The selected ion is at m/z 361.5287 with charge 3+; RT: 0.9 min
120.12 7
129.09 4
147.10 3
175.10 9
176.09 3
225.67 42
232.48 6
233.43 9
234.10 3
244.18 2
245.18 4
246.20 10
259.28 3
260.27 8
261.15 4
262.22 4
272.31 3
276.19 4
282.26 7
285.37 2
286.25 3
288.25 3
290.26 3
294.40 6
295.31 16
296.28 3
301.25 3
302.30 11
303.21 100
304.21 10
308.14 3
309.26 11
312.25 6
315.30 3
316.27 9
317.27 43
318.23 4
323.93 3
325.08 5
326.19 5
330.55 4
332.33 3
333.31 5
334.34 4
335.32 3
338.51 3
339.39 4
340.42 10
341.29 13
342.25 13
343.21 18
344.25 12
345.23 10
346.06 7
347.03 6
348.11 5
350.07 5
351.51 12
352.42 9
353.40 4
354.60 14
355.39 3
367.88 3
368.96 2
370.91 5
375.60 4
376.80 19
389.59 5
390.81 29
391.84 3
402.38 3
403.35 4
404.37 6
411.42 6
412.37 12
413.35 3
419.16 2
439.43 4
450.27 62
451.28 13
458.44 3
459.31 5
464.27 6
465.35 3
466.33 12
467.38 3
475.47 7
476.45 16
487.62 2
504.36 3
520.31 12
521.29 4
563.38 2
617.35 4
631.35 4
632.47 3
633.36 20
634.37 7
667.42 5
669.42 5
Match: M(ox)KPFIFGAR
Posterior probability: 60%
Other candidates: MKP(ox)FIFGAR 15%; anything else 25%
The doubt is over which residue is modified.
Fragment matches, taking the likeliest candidate: 175.10: y1, 225.67: y4^2, 246.20: y2, 276.19: b2, 303.21: y3, 317.27: b5^2, 390.81: b6^2, 450.27: y4, 451.28: y4 iso1, 520.31: b4, 521.29: b4 iso1, 563.38: y5, 633.36: b5, 634.37: b5 iso1

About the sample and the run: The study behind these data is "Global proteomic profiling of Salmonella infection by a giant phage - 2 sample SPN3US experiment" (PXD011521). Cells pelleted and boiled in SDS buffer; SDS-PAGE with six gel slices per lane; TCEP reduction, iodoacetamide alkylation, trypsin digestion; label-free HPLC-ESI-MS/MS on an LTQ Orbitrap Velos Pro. The peptides result from digestion with trypsin. The experiment used LTQ Orbitrap Velos as its mass spectrometer. Fragments were measured at unit resolution, so match them within 0.5 m/z.